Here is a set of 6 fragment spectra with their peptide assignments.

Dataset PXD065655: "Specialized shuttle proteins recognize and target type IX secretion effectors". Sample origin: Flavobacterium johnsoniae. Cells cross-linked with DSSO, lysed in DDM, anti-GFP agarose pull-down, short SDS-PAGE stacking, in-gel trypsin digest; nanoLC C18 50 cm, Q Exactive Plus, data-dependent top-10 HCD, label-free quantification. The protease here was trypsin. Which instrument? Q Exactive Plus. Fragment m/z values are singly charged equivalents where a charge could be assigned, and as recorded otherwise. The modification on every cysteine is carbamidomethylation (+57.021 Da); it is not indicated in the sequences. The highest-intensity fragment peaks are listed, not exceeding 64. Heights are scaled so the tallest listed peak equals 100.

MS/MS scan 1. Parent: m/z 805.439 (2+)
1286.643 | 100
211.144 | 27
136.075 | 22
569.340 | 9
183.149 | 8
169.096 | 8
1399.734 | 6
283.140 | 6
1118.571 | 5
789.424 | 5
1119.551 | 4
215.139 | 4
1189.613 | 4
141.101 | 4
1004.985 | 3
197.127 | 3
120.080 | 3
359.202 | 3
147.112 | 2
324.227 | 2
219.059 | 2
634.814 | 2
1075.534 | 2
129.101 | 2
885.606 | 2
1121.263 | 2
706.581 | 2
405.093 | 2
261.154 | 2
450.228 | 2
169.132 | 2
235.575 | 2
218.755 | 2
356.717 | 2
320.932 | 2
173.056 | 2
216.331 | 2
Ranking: {"IPIPAGSNAGYPLSPR": "fairly high"}
Chemical formula: C73H116N20O21 | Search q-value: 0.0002
Ion assignments:
y(13) 1286.643
b(2) 211.144
imm Y 136.075
y(5) 569.340
a(2) 183.149
PA internal 169.096
y(14) 1399.734
y(11) 1118.571
y(7) 789.424
PA-CO internal 141.101
y(3) 359.202
b(3) 324.227
y(13)-H2O++ 634.814

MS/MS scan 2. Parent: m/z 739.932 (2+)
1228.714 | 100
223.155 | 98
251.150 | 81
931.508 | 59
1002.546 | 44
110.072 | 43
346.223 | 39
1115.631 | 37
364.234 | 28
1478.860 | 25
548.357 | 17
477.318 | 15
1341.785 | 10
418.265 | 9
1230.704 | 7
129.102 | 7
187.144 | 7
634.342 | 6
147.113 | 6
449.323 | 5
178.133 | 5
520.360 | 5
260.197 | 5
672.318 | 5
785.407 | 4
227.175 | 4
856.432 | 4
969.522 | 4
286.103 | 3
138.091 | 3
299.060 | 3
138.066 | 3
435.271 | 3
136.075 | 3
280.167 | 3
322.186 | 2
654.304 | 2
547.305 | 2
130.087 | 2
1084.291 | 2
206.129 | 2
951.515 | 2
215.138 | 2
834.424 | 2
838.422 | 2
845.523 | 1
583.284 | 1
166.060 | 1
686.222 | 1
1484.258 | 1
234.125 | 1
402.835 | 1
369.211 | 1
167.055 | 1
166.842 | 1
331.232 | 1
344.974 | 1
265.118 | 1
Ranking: {"HILIAPTVSESALK": "high"}
Chemical formula: C67H115N17O20 | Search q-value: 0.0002
Ion assignments:
y(12) 1228.714
a(2) 223.155
b(2) 251.150
y(9) 931.508
y(10) 1002.546
imm H 110.072
b(3)-H2O 346.223
y(11) 1115.631
b(3) 364.234
precursor 1478.860
b(5) 548.357
b(4) 477.318
y(4) 418.265
y(1)-H2O 129.102
y(6) 634.342
y(1) 147.113
a(4) 449.323
a(5) 520.360
y(2) 260.197
IL internal 227.175
y(5) 547.305
y(1)-NH3 130.087
b(8) 845.523
APTV internal 369.211
y(3) 331.232

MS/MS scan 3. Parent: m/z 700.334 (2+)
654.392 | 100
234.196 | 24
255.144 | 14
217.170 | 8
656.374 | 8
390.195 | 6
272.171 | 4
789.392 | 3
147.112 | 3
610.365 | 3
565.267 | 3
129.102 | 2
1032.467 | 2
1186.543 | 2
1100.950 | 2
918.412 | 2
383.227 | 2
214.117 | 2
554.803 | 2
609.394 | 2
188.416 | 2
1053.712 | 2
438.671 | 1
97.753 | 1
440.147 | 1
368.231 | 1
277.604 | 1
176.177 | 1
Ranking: {"VNGPNENWVNEK": "fairly high"}
Chemical formula: C60H90N18O21 | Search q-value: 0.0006
Ion assignments:
y(3) 390.195
y(6) 789.392
y(1) 147.112
y(9)++ 565.267
y(1)-H2O 129.102
y(8) 1032.467
y(10) 1186.543
b(2) 214.117

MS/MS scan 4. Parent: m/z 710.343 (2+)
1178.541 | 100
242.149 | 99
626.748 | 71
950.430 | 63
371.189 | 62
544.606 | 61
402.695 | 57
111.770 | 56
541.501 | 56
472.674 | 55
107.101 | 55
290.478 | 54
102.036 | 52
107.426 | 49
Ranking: {"LQEVM(ox)EQQEAAK": "fairly high"}
Chemical formula: C58H98N16O23S | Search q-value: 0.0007
Ion assignments:
y(10) 1178.541
b(2) 242.149
y(8) 950.430
b(3) 371.189

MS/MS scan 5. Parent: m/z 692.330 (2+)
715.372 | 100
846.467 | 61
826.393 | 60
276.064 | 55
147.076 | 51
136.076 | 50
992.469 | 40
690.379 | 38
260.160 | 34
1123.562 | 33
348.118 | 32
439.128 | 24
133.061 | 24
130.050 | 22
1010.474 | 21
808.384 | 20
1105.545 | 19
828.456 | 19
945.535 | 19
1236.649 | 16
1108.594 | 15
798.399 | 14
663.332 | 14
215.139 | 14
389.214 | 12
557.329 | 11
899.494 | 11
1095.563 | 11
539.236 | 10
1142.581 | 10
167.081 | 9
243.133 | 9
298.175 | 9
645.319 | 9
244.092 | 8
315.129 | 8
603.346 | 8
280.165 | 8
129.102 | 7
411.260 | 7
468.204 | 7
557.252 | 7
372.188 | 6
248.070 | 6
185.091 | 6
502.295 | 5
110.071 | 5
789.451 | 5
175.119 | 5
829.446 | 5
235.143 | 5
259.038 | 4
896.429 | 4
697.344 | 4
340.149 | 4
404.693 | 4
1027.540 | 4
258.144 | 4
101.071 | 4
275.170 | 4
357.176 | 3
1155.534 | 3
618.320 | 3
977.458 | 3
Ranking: {"DCYVGVSTLNQK": "high"}
Chemical formula: C58H94N16O21S | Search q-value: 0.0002
Ion assignments:
y(8) 846.467
b(2) 276.064
imm Y 136.076
y(6) 690.379
b(3) 439.128
y(8)-H2O 828.456
y(9) 945.535
y(10) 1108.594
y(3) 389.214
y(5) 603.346
y(1)-H2O 129.102
y(3)-NH3 372.188
a(2) 248.070
y(4) 502.295
y(7) 789.451
y(8)-NH3 829.446
y(2)-NH3 258.144
imm Q 101.071
y(2) 275.170

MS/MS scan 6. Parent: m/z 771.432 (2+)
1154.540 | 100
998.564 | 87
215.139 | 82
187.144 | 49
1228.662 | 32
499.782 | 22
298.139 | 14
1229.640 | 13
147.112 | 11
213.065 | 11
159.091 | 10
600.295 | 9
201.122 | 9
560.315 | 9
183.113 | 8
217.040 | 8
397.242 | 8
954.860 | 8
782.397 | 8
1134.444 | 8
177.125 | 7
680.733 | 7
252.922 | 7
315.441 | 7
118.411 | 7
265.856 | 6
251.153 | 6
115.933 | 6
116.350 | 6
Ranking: {"TLVTEPEVINWIK": "fairly high"}
Chemical formula: C72H116N16O21 | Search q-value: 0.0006
Ion assignments:
y(8) 998.564
b(2) 215.139
a(2) 187.144
y(10) 1228.662
y(8)++ 499.782
y(1) 147.112
imm W 159.091
VT internal 201.122
y(4) 560.315
VT-H2O internal 183.113
b(4)-H2O 397.242